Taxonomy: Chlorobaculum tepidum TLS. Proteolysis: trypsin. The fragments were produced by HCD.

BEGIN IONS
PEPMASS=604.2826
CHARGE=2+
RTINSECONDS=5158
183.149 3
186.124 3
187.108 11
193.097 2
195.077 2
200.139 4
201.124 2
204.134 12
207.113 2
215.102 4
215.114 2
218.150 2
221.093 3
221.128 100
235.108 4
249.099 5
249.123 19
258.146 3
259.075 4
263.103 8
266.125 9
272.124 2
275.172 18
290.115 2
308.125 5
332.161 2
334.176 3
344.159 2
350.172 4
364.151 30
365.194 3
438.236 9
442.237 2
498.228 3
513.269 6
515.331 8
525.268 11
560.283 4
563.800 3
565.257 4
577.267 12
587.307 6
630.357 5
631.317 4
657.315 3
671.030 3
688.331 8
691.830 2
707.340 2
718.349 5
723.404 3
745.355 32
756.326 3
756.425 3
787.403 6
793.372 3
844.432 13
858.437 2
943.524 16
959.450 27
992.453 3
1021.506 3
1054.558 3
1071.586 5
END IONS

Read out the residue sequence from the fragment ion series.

The precursor appears at m/z 604.2826 with charge 2+; its neutral mass is 1206.551 Da.

y series, C-terminal end first, starting from the mass of water plus a proton (19.018):
y2 204.134: +185.116 = possibly G + K (order not shown)
y3 275.172: +71.038 = A
y4 438.236: +163.064 = Y
y5 525.268: +87.032 = S
y6 688.331: +163.063 = Y
y7 745.355: +57.024 = G
y9 959.450: +214.095 = possibly D + V (order not shown)
Last y -> MH+ (whole peptide): 248.11 = possibly F + T (order not shown)

b series, N-terminal residue first, counted from a proton (1.007):
b2 249.123: +248.116 = possibly F + T (order not shown)
b3 364.151: +115.028 = D

The complement of y 745.355 lies 99.06 from b 364.151: V

Combined: <gap 248.116>DVGYSYA<gap 185.116>. These steps give only the mass of each gap.

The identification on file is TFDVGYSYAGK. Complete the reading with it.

Gap 248.116 -> TF (248.116)
Gap 185.116 -> GK (185.116)
Total: 1206.556 Da calculated, 1206.551 Da from the precursor.

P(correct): 99%
Ion assignments:
y2-H2O: 186.124
y2-NH3: 187.108
GY-CO internal: 193.097
y2: 204.134
YA-CO internal: 207.113
DV internal: 215.102
GY internal: 221.093
a2: 221.128
YA internal: 235.108
b2: 249.123
y3-NH3: 258.146
FD internal: 263.103
DVG internal: 272.124
y3: 275.172
GYS-H2O internal: 290.115
GYS internal: 308.125
b3: 364.151
y4: 438.236
y5: 525.268
y6: 688.331
y7: 745.355
y9: 959.450